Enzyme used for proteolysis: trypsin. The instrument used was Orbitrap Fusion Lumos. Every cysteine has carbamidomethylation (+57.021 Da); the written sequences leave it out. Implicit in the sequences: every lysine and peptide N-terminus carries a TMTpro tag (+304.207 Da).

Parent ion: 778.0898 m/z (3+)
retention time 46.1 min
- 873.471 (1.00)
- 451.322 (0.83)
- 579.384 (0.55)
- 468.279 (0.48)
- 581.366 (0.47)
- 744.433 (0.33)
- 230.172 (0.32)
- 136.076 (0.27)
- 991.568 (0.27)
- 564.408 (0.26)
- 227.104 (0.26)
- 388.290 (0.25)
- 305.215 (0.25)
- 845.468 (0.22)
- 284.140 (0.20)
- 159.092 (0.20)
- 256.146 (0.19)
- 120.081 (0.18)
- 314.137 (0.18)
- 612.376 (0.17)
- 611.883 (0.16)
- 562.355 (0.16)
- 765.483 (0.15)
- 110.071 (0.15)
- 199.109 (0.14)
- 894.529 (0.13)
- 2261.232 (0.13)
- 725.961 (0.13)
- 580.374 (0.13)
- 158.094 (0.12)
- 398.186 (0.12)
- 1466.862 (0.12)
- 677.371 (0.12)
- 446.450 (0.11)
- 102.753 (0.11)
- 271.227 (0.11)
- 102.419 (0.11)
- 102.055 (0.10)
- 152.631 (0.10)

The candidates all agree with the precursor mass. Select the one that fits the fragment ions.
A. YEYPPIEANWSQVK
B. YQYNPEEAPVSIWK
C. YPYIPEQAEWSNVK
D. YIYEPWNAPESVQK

D
Counting the matched b and y ions gives 3 for A, 2 for B, 2 for C and 9 for D.

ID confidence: almost certain, 99%
Fragment ions: imm E at 102.055, imm Y at 136.076, imm W at 159.092, int(EP-CO) at 199.109, int(EP) at 227.104, int(PW-CO) at 256.146, int(PW) at 284.140, whole tag at 305.215, int(PES) at 314.137, int(PWN) at 398.186, y1 at 451.322, b1 at 468.279, y2-NH3 at 562.355, y2 at 579.384, b2 at 581.366, b3 at 744.433, y4 at 765.483, b4 at 873.471, y5 at 894.529, y6 at 991.568